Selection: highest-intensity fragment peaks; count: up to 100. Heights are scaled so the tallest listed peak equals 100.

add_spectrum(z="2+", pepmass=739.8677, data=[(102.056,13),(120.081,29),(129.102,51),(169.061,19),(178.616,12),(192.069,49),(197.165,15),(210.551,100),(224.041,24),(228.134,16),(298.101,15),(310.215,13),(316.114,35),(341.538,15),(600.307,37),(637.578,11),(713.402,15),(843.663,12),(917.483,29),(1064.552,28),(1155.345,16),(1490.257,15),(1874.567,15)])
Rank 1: EGEVFGFLGPNGAGK, 0.90
Monoisotopic mass: 1477.7201 Da
Explained intensity: 44%
Backbone bonds with an ion: 4 of 14
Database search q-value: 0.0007
Protein: Uncharacterized ABC transporter ATP-binding protein YhcH (yhcH, P54592)
Residues: 29-43
Protein's organism: Bacillus subtilis
What each peak is:
102.056 → a1
120.081 → F immonium
129.102 → y1-18
169.061 → b2-18
298.101 → b3-18
316.114 → b3
600.307 → y7
917.483 → y10
1064.552 → y11

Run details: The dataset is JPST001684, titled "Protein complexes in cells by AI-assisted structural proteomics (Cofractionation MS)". The sample is from Bacillus subtilis subsp. subtilis str. 168. Sample conditions: strain: 168. Protein cleavage by trypsin. These spectra were measured on Q Exactive.